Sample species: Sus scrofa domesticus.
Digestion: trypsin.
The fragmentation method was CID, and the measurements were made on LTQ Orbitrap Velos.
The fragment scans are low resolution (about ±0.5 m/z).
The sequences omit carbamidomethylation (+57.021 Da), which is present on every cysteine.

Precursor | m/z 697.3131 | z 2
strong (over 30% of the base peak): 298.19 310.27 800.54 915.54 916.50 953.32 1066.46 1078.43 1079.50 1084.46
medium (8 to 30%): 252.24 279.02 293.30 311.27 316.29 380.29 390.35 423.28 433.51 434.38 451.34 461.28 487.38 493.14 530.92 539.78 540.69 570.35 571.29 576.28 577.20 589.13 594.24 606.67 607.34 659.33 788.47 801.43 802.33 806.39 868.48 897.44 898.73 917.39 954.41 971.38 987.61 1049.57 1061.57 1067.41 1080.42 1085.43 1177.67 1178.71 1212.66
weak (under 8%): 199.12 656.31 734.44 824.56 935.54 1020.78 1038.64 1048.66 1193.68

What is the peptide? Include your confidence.
ESVYDTEM[+15.9949]IKY (almost certain, 99%)

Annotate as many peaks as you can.
y(2): 310.27
y(3): 423.28
y(4): 570.35
y(6): 800.54
y(7): 915.54
y(8): 1078.43
y(8) 2+: 539.78
y(9): 1177.67
b(3): 316.29
b(5): 594.24
b(7): 824.56
b(8): 971.38
b(9): 1084.46
b(10): 1212.66
y(2)-NH3: 293.30
y(7)-H2O: 897.44
y(8)-NH3: 1061.57
b(2)-H2O: 199.12
b(3)-H2O: 298.19
b(4)-H2O: 461.28
b(5)-H2O: 576.28
b(7)-H2O: 806.39
b(8)-H2O: 953.32
b(9)-H2O: 1066.46
a(4): 451.34
y(6) iso1: 801.43
y(7) iso1: 916.50
b(8)-H2O iso1: 954.41
b(9)-H2O iso1: 1067.41
y(8) iso1: 1079.50
b(9) iso1: 1085.43